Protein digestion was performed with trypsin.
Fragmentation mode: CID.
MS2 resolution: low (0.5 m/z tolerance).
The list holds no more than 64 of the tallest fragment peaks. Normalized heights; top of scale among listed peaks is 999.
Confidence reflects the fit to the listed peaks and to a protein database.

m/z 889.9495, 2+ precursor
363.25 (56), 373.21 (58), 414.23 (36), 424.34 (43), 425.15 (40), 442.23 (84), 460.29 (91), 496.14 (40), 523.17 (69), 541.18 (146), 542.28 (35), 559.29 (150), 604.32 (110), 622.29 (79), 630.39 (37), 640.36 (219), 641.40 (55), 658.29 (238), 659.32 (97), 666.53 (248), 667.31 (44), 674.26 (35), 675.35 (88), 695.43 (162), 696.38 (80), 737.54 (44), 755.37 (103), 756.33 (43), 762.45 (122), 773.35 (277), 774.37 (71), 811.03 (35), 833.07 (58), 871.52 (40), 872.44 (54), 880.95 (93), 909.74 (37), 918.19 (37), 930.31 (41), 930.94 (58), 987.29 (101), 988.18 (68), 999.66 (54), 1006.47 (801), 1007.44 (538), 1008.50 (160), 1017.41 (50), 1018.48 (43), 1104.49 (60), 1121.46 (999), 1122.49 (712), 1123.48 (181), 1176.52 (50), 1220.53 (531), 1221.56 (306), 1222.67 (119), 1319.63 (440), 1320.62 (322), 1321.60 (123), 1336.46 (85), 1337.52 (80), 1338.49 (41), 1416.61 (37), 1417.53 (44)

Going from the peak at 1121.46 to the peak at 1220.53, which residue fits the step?
Gap: 99.07 | Match: valine (V) | Residue mass: 99.07

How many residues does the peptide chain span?
17 residues in total.

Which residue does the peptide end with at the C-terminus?
Arginine, written R.

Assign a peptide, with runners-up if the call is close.
  GTDSVVVDPFSAQLTSR [0.99]

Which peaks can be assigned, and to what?
363.25 -> y3 | 442.23 -> b5-H2O | 460.29 -> b5 | 541.18 -> b6-H2O | 542.28 -> b6-H2O 13C | 559.29 -> b6 | 604.32 -> y5 | 630.39 -> a7 | 640.36 -> b7-H2O | 641.40 -> b7-H2O 13C | 658.29 -> b7 | 659.32 -> b7 13C | 675.35 -> y6 | 755.37 -> b8-H2O | 762.45 -> y7 | 773.35 -> b8 | 774.37 -> b8 13C | 811.03 -> y15++ | 880.95 -> precursor-H2O++ | 1006.47 -> y9 | 1007.44 -> y9 13C | 1017.41 -> b10 | 1121.46 -> y10 | 1122.49 -> y10 13C | 1220.53 -> y11 | 1221.56 -> y11 13C | 1319.63 -> y12 | 1320.62 -> y12 13C | 1416.61 -> b14